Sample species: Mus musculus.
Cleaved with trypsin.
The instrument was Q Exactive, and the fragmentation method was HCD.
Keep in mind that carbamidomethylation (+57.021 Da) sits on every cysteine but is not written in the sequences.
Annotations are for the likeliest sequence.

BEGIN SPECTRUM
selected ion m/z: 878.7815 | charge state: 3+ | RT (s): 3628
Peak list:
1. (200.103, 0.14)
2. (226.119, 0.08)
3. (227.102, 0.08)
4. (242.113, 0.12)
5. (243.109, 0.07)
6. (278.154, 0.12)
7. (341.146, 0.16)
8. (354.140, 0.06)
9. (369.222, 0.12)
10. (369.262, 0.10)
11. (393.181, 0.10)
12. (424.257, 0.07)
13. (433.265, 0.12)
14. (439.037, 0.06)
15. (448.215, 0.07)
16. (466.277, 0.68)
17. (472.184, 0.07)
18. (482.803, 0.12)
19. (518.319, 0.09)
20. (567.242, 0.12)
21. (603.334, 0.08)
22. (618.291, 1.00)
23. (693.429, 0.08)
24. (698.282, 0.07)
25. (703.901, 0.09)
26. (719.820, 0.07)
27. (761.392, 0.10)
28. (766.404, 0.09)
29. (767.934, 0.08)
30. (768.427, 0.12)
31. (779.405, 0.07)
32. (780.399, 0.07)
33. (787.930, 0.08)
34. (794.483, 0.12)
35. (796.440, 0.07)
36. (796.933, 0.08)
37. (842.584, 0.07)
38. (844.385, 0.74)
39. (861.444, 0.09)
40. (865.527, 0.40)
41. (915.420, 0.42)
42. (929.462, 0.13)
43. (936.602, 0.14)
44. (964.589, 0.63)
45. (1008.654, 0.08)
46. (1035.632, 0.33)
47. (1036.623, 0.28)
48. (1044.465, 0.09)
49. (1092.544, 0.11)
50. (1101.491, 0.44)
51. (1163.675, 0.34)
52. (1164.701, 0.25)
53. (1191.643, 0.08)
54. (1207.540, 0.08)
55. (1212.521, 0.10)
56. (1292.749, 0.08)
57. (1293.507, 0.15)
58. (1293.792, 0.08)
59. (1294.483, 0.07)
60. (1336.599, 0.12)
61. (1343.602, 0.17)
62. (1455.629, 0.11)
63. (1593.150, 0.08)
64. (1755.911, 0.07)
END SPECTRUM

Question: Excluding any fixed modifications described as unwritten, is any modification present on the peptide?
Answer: No, nothing to report.

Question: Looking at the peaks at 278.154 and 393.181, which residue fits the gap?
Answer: Subtraction gives 115.027, which matches the residue mass of aspartate (D) (115.027).

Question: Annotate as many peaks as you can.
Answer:
* 278.15 = y2 +MK
* 393.18 = y3 +D
* 618.29 = y5 +PQ
* 844.39 = y7 +PE
* 915.42 = y8 +A
* 1044.47 = y9 +E
* 1101.49 = y10 +G
* 1343.60 = y12 +NQ
* 369.26 = b3 +VLR
* 693.43 = b6 +PQV
* 794.48 = b7 +T
* 865.53 = b8 +A
* 433.27 = b8++
* 964.59 = b9 +V
* 482.80 = b9++
* 1035.63 = b10 +A
* 518.32 = b10++
* 1163.68 = b11 +Q
* 1212.52 = y11-NH3
* 424.26 = b8-H2O++
* 936.60 = a9
* 200.10 = int(AQ)
* 226.12 = int(PQ)
* 227.10 = int(PE)
* 243.11 = int(QN)
* 341.15 = int(PQD)
* 472.18 = int(PQDM)
* 567.24 = int(PEPQD)
* 698.28 = int(PEPQDM)

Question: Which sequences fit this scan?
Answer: VLRPQVTAVAQQNQGEAPEPQDMK (99%)

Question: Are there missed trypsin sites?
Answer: No.

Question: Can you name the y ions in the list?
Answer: y2, y3, y5, y7, y8, y9, y10 and y12.

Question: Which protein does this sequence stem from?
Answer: Cytoplasmic dynein 1 heavy chain 1 (Dync1h1, Q9JHU4), residues 481 to 504.